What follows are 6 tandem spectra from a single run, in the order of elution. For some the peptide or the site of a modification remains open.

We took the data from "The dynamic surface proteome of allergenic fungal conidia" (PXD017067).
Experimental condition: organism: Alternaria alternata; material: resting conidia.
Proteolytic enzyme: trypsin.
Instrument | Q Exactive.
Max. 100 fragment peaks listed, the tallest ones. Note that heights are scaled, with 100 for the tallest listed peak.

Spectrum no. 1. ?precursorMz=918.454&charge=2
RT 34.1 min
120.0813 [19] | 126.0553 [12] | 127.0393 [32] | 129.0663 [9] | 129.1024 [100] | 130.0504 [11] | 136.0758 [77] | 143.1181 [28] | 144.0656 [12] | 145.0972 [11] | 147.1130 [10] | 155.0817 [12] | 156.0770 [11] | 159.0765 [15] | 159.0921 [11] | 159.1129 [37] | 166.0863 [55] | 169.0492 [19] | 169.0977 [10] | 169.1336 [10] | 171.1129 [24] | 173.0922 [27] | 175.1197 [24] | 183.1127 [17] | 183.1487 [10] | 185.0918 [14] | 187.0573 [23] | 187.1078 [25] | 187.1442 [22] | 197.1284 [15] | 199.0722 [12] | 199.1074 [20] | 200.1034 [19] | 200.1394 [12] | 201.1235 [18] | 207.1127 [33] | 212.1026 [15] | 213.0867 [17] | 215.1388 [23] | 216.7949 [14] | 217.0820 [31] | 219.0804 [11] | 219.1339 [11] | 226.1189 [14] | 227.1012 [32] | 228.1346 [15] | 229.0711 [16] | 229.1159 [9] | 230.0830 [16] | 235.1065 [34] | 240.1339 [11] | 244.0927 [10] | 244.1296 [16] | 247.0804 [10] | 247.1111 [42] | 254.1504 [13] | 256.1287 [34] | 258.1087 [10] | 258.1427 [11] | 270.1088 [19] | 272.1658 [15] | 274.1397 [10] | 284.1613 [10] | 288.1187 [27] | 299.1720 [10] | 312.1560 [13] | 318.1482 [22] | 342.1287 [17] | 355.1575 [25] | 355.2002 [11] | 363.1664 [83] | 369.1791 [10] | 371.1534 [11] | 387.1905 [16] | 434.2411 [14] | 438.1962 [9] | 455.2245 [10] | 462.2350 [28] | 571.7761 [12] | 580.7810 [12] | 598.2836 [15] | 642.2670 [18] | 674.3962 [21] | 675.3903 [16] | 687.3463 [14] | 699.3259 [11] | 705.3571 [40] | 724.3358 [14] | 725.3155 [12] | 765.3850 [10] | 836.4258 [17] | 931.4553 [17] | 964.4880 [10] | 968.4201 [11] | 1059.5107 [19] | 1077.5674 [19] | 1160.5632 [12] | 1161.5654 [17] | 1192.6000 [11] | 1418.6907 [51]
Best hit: YAQVKDPEQTADTLGIS, 99%
Marked peaks: 136.0758 immonium Y, 201.1235 y2-H2O, 207.1127 a2, 219.1339 y2, 235.1065 b2, 258.1427 y3-H2O, 270.1088 TAD-H2O internal, 288.1187 TAD internal, 299.1720 AQV internal, 342.1287 DPE internal, 363.1664 b3, 387.1905 DTLG internal, 434.2411 a4, 462.2350 b4, 571.7761 b10-H2O++, 580.7810 b10++, 687.3463 b6-H2O, 705.3571 b6, 724.3358 b13++, 931.4553 b8, 1059.5107 b9, 1160.5632 b10, 1161.5654 b10 M+1

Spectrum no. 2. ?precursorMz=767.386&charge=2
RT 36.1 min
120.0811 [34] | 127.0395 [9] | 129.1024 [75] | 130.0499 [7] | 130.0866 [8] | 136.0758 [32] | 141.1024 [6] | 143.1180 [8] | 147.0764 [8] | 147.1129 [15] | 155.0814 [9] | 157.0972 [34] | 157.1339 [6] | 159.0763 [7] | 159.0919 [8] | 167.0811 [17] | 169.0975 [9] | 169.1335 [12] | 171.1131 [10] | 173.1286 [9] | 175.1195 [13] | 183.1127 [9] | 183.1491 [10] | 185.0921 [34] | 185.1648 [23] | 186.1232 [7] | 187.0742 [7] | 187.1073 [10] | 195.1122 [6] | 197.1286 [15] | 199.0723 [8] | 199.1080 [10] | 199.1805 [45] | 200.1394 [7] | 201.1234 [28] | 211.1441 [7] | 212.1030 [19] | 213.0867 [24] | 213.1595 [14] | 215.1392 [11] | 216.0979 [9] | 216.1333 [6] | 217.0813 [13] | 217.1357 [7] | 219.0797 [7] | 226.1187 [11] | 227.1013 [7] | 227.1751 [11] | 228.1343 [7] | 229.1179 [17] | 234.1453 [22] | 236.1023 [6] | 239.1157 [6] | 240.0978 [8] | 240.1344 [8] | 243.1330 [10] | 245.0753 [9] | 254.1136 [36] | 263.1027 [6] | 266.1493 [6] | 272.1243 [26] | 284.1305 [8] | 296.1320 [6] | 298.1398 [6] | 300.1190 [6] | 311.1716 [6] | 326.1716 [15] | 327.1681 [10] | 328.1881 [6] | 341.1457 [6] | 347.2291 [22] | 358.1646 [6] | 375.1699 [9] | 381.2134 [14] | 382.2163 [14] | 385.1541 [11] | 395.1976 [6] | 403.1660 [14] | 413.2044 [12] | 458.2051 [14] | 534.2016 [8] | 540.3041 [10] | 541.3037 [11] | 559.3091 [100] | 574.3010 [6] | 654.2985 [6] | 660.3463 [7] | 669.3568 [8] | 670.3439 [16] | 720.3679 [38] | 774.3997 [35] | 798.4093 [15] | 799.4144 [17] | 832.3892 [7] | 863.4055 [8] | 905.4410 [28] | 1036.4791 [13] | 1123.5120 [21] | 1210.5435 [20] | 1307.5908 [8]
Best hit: LLPSSMMSQPDLSK, 99%
Marked peaks: 129.1024 y1-H2O, 130.0866 y1-NH3, 147.1129 y1, 199.1805 a2, 216.1333 y2-H2O, 227.1751 b2, 234.1453 y2, 254.1136 PSS-H2O internal, 272.1243 PSS internal, 326.1716 PDL internal, 341.1457 QPD internal, 347.2291 y3, 403.1660 PSSM internal, 413.2044 PDLS internal, 534.2016 PSSMM internal, 541.3037 y5-H2O, 559.3091 y5, 654.2985 y12++, 669.3568 y6-H2O, 670.3439 y6-NH3, 774.3997 y7, 905.4410 y8, 1036.4791 y9, 1123.5120 y10, 1210.5435 y11, 1307.5908 y12

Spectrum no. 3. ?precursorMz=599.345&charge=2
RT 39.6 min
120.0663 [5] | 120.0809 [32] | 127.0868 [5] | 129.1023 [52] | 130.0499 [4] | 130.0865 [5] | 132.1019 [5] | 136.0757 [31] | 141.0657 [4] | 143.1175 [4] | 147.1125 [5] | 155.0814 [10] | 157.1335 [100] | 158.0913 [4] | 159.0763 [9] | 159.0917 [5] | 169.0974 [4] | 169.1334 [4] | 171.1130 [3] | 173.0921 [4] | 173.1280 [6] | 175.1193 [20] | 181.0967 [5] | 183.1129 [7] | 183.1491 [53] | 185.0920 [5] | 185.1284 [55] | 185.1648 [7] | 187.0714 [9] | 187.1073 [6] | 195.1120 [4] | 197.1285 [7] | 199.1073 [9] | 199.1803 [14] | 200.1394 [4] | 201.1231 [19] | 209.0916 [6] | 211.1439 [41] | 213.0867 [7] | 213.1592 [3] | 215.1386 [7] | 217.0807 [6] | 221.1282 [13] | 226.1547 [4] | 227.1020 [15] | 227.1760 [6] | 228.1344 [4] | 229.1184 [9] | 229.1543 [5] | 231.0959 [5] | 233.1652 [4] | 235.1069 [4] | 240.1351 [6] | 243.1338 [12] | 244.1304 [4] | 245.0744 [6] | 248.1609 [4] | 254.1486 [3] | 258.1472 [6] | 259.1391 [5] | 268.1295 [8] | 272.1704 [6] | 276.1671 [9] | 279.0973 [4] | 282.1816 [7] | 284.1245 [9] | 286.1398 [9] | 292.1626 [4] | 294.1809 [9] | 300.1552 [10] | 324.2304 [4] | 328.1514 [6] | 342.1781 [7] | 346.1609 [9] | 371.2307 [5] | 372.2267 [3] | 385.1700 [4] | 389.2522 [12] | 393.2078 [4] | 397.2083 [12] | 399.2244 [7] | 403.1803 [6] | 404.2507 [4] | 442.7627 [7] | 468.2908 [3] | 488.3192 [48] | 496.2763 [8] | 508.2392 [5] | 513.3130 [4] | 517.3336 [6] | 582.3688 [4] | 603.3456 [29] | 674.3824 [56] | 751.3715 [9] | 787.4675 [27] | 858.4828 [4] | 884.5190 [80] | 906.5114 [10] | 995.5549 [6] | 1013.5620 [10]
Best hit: ALEPLADVITR, 99%
Marked peaks: 157.1335 a2, 158.0913 y1-NH3, 159.0763 AD-CO internal, 175.1193 y1, 183.1491 PL-CO internal, 185.1284 b2, 185.1648 VI-CO internal, 187.0714 AD internal, 197.1285 IT-H2O internal, 199.1073 EP-CO internal, 209.0916 EP-H2O internal, 211.1439 PL internal, 213.1592 VI internal, 215.1386 IT internal, 227.1020 EP internal, 243.1338 LE internal, 259.1391 y2-NH3, 276.1671 y2, 282.1816 PLA internal, 286.1398 ADV internal, 300.1552 LAD internal, 372.2267 y3-NH3, 389.2522 y3, 397.2083 PLAD internal, 399.2244 LADV internal, 442.7627 y8++, 488.3192 y4, 496.2763 PLADV internal, 603.3456 y5, 674.3824 y6, 787.4675 y7, 884.5190 y8, 995.5549 y9-H2O, 1013.5620 y9

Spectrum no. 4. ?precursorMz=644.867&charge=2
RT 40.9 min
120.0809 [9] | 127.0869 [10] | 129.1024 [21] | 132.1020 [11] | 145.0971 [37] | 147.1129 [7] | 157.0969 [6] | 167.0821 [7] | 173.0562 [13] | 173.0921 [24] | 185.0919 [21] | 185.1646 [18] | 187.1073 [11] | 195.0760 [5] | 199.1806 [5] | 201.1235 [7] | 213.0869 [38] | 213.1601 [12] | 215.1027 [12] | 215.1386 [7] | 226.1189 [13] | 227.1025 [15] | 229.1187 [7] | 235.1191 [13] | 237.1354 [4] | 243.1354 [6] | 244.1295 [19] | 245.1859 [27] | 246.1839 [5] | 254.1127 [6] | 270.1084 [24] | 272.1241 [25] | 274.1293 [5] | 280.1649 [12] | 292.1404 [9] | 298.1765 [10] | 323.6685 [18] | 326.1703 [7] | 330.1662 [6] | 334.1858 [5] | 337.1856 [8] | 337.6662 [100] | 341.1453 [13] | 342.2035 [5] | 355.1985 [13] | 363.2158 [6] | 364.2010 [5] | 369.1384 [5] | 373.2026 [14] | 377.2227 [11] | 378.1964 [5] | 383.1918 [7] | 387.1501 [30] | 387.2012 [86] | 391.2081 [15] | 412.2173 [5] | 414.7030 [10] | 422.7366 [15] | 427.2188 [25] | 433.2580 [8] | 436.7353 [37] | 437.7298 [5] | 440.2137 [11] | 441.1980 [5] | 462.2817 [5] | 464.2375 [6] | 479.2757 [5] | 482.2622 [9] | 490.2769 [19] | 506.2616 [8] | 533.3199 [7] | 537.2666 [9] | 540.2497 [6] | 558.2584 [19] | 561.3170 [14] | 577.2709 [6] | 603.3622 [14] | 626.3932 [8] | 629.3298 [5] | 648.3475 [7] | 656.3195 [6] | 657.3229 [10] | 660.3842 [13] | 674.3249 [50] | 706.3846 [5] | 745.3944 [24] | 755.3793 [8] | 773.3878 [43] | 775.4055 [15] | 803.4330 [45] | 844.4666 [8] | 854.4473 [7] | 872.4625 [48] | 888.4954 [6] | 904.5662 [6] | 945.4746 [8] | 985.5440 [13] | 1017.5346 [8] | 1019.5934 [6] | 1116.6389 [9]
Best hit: ATPDGLGPHVVIL, 65%
Marked peaks: 132.1020 y1, 145.0971 a2, 173.0921 b2, 245.1859 y2, 414.7030 b9-H2O++, 464.2375 b10-H2O++, 537.2666 b6-H2O, 904.5662 y9, 945.4746 b10, 1019.5934 y10, 1116.6389 y11

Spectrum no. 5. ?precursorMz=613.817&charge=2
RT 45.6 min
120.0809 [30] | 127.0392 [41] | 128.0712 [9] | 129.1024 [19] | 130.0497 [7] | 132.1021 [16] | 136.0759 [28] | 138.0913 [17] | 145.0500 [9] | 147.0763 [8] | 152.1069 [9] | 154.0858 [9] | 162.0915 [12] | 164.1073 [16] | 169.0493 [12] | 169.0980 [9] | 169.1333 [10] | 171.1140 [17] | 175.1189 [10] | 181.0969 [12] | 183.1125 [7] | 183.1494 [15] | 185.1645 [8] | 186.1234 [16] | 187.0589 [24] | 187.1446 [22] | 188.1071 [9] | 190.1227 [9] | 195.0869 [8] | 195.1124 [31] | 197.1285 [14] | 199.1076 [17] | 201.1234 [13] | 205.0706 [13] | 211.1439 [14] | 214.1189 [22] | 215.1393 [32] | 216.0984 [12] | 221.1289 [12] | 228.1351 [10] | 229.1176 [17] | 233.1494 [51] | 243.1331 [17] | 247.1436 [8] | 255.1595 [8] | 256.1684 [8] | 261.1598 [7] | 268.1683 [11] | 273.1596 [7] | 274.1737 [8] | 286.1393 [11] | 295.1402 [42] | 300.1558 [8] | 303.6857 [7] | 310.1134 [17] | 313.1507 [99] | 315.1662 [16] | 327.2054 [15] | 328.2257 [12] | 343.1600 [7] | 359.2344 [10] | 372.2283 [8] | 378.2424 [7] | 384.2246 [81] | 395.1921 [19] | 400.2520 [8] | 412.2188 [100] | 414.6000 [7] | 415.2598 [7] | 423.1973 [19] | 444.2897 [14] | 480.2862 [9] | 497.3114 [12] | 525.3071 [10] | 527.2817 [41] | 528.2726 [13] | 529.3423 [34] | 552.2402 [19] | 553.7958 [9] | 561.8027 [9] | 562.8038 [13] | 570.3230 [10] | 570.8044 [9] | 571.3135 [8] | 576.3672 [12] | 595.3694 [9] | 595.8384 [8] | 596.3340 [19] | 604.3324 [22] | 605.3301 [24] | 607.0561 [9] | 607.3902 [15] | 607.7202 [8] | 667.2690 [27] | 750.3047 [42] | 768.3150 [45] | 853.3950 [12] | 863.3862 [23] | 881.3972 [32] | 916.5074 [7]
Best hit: HGDIEDTLLTL, 99%
Marked peaks: 132.1021 y1, 195.0869 b2, 215.1393 y2-H2O, 233.1494 y2, 310.1134 b3, 328.2257 y3-H2O, 423.1973 b4, 552.2402 b5, 667.2690 b6, 750.3047 b7-H2O, 768.3150 b7, 863.3862 b8-H2O, 881.3972 b8

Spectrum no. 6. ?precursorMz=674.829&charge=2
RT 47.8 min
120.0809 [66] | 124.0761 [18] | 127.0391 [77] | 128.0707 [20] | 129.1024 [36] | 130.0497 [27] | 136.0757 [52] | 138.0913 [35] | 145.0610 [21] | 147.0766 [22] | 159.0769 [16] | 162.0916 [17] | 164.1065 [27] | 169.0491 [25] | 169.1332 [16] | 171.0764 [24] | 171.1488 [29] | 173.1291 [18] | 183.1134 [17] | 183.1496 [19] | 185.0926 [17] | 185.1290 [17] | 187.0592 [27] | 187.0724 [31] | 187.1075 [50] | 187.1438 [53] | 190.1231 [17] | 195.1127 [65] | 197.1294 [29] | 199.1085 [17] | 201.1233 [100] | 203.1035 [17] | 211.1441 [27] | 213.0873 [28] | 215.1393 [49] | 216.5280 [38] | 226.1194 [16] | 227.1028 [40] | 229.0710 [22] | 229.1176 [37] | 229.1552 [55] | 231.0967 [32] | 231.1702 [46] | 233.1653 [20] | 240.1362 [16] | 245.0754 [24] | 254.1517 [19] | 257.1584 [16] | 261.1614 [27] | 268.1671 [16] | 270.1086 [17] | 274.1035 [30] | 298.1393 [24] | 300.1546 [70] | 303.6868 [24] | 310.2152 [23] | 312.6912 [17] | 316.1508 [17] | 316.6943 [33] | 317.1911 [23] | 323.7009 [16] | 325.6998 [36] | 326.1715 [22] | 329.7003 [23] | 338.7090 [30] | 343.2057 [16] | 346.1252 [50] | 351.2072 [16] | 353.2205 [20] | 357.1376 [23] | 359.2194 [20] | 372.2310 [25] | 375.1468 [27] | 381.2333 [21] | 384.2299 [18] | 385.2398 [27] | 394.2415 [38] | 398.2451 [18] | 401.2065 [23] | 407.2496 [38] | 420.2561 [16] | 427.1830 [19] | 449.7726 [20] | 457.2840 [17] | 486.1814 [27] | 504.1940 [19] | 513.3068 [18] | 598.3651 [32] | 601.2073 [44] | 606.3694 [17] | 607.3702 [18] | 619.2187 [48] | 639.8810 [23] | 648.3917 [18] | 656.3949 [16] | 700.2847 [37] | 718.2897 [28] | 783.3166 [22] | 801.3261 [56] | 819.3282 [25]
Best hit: SGETEDVTIADIV, 99%
Marked peaks: 145.0610 b2, 231.1702 y2, 274.1035 b3, 357.1376 b4-H2O, 375.1468 b4, 486.1814 b5-H2O, 504.1940 b5, 601.2073 b6-H2O, 619.2187 b6, 700.2847 b7-H2O, 718.2897 b7, 801.3261 b8-H2O